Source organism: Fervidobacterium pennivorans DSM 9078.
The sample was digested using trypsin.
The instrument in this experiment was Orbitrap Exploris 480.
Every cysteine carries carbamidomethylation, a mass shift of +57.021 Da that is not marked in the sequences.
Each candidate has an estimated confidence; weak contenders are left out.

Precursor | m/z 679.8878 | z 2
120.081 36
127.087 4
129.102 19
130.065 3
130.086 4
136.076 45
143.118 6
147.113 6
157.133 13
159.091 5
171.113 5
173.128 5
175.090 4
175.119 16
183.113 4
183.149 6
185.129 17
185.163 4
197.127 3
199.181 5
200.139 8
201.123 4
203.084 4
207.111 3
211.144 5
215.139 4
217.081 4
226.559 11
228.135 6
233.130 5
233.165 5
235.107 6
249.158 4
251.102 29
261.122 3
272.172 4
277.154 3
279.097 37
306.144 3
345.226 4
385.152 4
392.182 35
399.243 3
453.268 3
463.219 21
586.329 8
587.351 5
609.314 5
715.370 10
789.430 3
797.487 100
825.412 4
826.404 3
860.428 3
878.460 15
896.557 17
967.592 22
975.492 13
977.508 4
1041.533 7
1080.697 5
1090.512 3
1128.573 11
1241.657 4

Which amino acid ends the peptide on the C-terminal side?
The residue is arginine (R).

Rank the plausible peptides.
DYLAVPIIEVAR 99%

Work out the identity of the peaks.
136.08 immonium Y
143.12 internal AV-CO
157.13 internal LA-CO
171.11 internal AV
175.12 y1
183.15 internal PI-CO
185.13 internal LA
197.13 internal VP
211.14 internal PI
249.16 internal YL-CO
251.10 a2
277.15 internal YL
279.10 b2
345.23 y3
392.18 b3
399.24 y7++
453.27 internal PIIE
463.22 b4
587.35 y5
797.49 y7
896.56 y8
967.59 y9

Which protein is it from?
Transcriptional regulator (Ferpe_1811, H9UEC1), residues 252 to 263.

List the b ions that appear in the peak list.
b2, b3 and b4.